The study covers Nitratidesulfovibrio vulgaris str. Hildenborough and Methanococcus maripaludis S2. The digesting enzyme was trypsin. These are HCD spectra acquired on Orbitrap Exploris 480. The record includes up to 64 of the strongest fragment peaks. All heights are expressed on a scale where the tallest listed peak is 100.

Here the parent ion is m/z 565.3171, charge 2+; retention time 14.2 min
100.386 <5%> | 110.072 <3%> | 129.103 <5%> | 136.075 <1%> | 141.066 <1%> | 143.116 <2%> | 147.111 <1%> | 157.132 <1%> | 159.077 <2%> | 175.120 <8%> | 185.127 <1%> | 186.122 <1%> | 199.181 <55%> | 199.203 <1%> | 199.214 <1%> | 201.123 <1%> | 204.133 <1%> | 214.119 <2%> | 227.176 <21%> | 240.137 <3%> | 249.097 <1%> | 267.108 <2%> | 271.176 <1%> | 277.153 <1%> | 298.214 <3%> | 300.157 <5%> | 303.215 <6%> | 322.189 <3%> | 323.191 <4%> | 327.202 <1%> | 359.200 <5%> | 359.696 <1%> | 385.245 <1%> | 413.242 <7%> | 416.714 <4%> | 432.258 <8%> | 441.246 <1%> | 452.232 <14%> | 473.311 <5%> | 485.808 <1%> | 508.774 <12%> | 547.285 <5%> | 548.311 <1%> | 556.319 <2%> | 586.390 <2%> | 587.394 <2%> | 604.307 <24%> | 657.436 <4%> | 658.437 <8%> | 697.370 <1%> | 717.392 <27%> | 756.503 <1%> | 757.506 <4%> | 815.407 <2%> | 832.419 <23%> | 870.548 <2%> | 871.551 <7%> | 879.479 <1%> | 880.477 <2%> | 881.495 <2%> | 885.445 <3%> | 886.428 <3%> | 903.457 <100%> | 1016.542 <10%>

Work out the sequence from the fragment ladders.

The precursor, m/z 565.3171 with charge state 2+, has neutral mass 1128.620 Da.

y series | from C-terminus | start H2O + H+ (19.018):
y1 175.120: +156.102 = R
y2 303.215: +128.095 = K
y3 432.258: +129.043 = E
y4 547.285: +115.027 = D
y5 604.307: +57.022 = G
y6 717.392: +113.085 = L/I
y7 832.419: +115.027 = D
y8 903.457: +71.038 = A
y9 1016.542: +113.085 = L/I
Whole peptide (MH+) minus the last y ion: 113.08 = L/I

With a proton (1.007) as the starting point, the b ladder from the N-terminus reads:
b2 227.176: +226.169 = tentatively L/I + L/I
b3 298.214: +71.038 = A
b4 413.242: +115.028 = D

Matched to IIADLGDEKR, 1128.614 Da calc. Telling L from I takes more than these masses.

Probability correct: 99%
Ion assignments: 175.120 y1, 303.215 y2, 432.258 y3, 547.285 y4, 604.307 y5, 717.392 y6, 359.200 y6(2+), 832.419 y7, 416.714 y7(2+), 903.457 y8, 452.232 y8(2+), 1016.542 y9, 508.774 y9(2+), 227.176 b2, 298.214 b3, 413.242 b4, 885.445 y8-H2O, 886.428 y8-NH3, 199.181 a2, 385.245 a4, 300.157 internal IAD
Looks chimeric with: GTVNVALPTKK [z=2] - 159.077 b2, 473.311 y4, 657.436 y6, 756.503 y7, 870.548 y8